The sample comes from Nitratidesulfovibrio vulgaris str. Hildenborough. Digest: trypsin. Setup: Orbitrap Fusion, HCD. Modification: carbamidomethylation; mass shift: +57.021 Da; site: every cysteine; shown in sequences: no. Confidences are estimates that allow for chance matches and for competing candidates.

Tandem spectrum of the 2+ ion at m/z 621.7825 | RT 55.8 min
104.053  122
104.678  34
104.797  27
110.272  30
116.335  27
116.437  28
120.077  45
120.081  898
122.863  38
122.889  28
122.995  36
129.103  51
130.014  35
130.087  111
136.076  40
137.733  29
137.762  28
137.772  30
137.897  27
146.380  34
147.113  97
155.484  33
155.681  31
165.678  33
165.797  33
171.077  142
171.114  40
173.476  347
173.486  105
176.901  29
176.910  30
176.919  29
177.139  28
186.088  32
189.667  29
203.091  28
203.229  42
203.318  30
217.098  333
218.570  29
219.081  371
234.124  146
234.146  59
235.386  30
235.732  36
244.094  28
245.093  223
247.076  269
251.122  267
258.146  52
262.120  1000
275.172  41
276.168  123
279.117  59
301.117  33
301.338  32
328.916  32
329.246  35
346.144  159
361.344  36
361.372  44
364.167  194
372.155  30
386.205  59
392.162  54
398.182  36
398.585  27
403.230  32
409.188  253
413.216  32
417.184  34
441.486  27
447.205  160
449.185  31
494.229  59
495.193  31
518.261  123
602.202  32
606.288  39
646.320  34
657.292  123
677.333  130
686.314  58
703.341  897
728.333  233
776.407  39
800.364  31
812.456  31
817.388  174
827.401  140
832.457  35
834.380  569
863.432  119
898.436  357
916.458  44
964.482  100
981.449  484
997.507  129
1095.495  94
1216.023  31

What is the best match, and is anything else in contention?
FNFMGQDQQK
Probability: 0.99
Lower-ranked matches: none close

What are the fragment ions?
262.120 -> b(2) | 120.081 -> imm. F | 703.341 -> y(6) | 834.380 -> y(7) | 981.449 -> y(8) | 251.122 -> int. FM-CO | 409.188 -> b(3) | 245.093 -> b(2)-NH3 | 234.124 -> a(2) | 518.261 -> y(4) | 104.053 -> imm. M | 130.087 -> y(1)-NH3 | 147.113 -> y(1) | 1095.495 -> y(9) | 279.117 -> int. FM | 386.205 -> y(3)-NH3 | 686.314 -> y(6)-NH3 | 392.162 -> b(3)-NH3 | 258.146 -> y(2)-NH3 | 129.103 -> y(1)-H2O | 275.172 -> y(2) | 646.320 -> y(5) | 301.117 -> int. GQD | 403.230 -> y(3) | 186.088 -> int. GQ | 372.155 -> int. QDQ | 244.094 -> int. QD
Probable second peptide in the scan: DMVAVAYMESK [z=2] - 234.146 -> y(2) | 247.076 -> b(2) | 346.144 -> b(3) | 417.184 -> b(4) | 494.229 -> y(4) | 657.292 -> y(5) | 728.333 -> y(6) | 827.401 -> y(7) | 898.436 -> y(8) | 997.507 -> y(9)